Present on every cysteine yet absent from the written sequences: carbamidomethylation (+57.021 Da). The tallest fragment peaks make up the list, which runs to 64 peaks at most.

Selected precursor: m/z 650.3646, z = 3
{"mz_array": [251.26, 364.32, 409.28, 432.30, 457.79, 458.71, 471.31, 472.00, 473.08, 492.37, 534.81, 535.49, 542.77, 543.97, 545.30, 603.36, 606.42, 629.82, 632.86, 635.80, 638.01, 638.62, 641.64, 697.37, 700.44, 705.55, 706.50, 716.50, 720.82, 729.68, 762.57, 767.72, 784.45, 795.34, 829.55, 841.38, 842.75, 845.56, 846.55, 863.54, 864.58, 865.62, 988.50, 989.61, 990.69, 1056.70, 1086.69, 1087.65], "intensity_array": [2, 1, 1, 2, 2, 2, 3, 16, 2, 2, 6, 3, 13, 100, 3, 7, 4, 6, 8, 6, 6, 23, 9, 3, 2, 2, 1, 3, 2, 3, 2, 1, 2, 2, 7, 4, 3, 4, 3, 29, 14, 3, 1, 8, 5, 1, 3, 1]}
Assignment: LHIIEVGTPPTGNQPFPK(+4.03)
Assignment confidence: 0.90
Molecular formula: C90H137[2H]4N23O25
Intensity explained: 61%
Species: Homo sapiens
Precursor neutral mass: 1948.072 Da
Stretches of unproven order: L1-E5, G7-T8, P10-Q14, P15-K18
Fragment ions:
989.61 → y9
1086.69 → y10
543.97 → y10++
606.42 → b5
705.55 → b6
863.54 → b8
432.30 → b8++
729.68 → b14++
603.36 → y5-NH3
716.50 → y6-H2O
845.56 → b8-H2O
472.00 → b9-H2O++
706.50 → b6 13C
846.55 → b8-H2O 13C
864.58 → b8 13C
990.69 → y9 13C
1087.65 → y10 13C

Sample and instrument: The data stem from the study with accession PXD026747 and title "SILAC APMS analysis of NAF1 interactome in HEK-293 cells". Organism(s): Homo sapiens. Experimental condition: strain: Flp-In T-REx 293; material: cells; time: 3 h induction. Digestion protease: trypsin. Acquired on LTQ Orbitrap Elite. MS2 resolution: low (0.5 m/z tolerance).